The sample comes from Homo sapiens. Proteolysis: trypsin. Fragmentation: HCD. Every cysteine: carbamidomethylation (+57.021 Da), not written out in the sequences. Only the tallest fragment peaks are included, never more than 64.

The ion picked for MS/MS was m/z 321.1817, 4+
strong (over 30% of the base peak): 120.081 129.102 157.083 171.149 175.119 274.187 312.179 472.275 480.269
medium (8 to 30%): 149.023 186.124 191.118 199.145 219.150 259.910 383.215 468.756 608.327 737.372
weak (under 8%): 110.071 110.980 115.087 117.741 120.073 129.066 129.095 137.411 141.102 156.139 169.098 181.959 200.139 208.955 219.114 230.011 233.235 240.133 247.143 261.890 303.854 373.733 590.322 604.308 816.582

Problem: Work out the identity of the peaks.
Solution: 175.119 -> y1; 312.179 -> y2; 383.215 -> y3; 480.269 -> y4; 608.327 -> y5; 737.372 -> y6; 468.756 -> y8^2+; 199.145 -> b2; 171.149 -> a2; 141.102 -> internal PA-CO; 169.098 -> internal PA; 191.118 -> internal FA-CO; 200.139 -> internal AK; 219.114 -> internal FA; 219.150 -> internal VF-CO; 247.143 -> internal VF; 110.071 -> Imm-H; 120.081 -> Imm-F

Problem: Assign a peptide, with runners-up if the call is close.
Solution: VVFAKEQPAHR 0.99

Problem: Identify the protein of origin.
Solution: Obscurin (OBSCN, Q5VST9), residues 1624 to 1634.

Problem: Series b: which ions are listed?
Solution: b2.